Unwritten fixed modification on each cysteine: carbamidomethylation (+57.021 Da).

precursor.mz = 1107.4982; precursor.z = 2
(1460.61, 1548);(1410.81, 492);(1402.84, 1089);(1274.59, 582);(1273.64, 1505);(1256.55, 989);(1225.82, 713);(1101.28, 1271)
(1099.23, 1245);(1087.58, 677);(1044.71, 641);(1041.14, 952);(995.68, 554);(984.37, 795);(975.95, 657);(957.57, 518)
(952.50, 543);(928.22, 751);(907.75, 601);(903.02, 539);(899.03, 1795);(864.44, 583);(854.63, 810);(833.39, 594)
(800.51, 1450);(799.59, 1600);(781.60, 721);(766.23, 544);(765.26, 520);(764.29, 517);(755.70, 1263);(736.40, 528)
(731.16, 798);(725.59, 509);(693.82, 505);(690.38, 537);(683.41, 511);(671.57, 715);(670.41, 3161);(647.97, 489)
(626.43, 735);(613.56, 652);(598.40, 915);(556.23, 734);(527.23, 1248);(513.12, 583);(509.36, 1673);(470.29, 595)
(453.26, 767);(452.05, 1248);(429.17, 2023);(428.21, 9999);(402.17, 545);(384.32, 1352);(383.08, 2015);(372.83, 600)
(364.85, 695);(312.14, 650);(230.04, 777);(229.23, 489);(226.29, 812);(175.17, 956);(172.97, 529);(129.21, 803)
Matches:
1. [Gln->pyro-Glu]-QLSASGVEGEGDGSSAEGGQPGVR 99%
Modifications: cyclisation to pyroglutamate on the N-terminus
Calculated mass: 2212.9832 Da
Explained intensity: 56%
Cleavages seen: 18 of 23
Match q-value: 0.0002
Source protein: DNA topoisomerase 1 (topA, A0AAX3WAC4)
Organism: Methylorubrum extorquens
Neutral mass: 2212.982 Da
Order not fixed by the main ion series: Q1-L2, G11-D12, S15-A16, P21-V23
Fragment assignments:
y4: 428.21
y7: 670.41
y4 isotope: 429.17
b4: 383.08
b6-H2O: 509.36
y8: 799.59
y14: 1273.64
y12: 1101.28
b8: 755.70
b5-H2O: 452.05
b6: 527.23
y15: 1402.84
y14-NH3: 1256.55
y1: 175.17
a7: 598.40
b7: 626.43
y5: 556.23
y7 isotope: 671.57
y6: 613.56
b3: 312.14
y11: 1044.71
b5: 470.29
y14 isotope: 1274.59
y22^2+: 995.68
y10: 957.57

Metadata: The sample was taken from Methylorubrum extorquens PA1. Recorded for this sample: strain: PA1; material: bacterial cells. Digestion: trypsin. Spectra from Orbitrap Fusion, fragmentation method HCD. The fragment scans are low resolution (about ±0.5 m/z).